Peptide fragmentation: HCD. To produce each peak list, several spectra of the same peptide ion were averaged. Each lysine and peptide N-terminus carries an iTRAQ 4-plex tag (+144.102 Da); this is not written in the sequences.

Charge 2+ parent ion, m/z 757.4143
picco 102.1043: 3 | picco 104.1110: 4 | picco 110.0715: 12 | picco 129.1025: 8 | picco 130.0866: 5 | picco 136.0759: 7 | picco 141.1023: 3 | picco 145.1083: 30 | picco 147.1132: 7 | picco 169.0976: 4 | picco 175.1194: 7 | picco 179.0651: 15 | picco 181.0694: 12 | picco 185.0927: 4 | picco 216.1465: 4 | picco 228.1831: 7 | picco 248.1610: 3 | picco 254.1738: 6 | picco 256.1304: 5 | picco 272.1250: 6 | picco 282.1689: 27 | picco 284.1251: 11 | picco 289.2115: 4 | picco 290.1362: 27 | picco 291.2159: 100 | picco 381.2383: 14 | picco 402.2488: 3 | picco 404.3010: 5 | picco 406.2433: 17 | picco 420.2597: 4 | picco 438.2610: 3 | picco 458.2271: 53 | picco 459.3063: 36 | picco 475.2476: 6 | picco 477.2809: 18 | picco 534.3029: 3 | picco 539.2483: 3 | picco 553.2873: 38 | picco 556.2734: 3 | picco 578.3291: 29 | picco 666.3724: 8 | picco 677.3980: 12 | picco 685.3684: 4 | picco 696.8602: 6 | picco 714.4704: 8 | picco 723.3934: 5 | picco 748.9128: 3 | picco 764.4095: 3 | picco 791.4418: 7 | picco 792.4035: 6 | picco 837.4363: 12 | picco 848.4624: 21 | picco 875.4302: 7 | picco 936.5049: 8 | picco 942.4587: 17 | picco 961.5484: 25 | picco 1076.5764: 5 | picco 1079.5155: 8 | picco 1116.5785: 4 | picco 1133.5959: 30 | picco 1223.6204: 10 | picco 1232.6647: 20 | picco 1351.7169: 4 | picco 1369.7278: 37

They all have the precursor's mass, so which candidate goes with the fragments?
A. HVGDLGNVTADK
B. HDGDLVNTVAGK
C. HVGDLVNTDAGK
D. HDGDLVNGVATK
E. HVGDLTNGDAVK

Which one? A, HVGDLGNVTADK.

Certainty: 0.99
Peaks accounted for:
  291.2159 y1
  406.2433 y2
  477.2809 y3
  578.3291 y4
  677.3980 y5
  791.4418 y6
  848.4624 y7
  961.5484 y8
  1076.5764 y9
  1133.5959 y10
  1232.6647 y11
  282.1689 b1
  381.2383 b2
  438.2610 b3
  553.2873 b4
  666.3724 b5
  723.3934 b6
  837.4363 b7
  936.5049 b8
  1223.6204 b11
  1116.5785 y10-NH3
  254.1738 a1
  272.1250 internal-VGD
  110.0715 immonium H
  145.1083 cleaved tag